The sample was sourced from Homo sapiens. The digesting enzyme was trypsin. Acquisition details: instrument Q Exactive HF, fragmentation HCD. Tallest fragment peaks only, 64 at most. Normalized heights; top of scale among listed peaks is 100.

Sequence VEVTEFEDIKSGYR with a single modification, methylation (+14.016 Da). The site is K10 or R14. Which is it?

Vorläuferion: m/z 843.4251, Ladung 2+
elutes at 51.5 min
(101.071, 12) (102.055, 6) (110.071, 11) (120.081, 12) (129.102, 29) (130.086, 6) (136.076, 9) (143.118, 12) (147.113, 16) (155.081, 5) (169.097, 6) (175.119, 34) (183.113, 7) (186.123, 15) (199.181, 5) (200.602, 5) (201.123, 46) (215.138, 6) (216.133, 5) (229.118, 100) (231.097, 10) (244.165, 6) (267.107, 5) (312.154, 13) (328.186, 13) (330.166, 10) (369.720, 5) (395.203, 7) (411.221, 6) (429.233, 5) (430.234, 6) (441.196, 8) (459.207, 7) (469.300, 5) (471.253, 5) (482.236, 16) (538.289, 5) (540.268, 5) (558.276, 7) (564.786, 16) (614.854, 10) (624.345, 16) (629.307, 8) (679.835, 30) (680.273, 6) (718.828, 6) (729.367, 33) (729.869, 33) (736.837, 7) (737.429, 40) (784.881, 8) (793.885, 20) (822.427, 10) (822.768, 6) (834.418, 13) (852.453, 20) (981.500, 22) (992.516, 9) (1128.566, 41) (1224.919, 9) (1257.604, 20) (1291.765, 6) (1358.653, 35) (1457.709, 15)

It is K10, and not R14, that fits y1 at 175.119, y3 at 395.203 and y4 at 482.236. The modification is assigned to K10: VEVTEFEDIK(me)SGYR.

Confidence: highly likely
Annotation: 229.118 (b2); 201.123 (a2); 1128.566 (y9); 737.429 (y6); 1358.653 (y11); 175.119 (y1); 729.869 (y12++ isotope); 729.367 (y12++); 679.835 (y11++); 981.500 (y8); 793.885 (y13++); 852.453 (y7); 1257.604 (y10); 624.345 (y5); 482.236 (y4); 564.786 (y9++); 312.154 (internal EVT-H2O); 834.418 (precursor-H2O++); 328.186 (b3); 120.081 (imm(F)); 330.166 (internal EVT); 231.097 (internal TE); 136.076 (imm(Y)); 784.881 (y13-H2O++); 629.307 (y10++); 558.276 (b5); 459.207 (internal EVTE); 395.203 (y3); 102.055 (imm(E)); 411.221 (b4-H2O); 540.268 (b5-H2O); 429.233 (b4)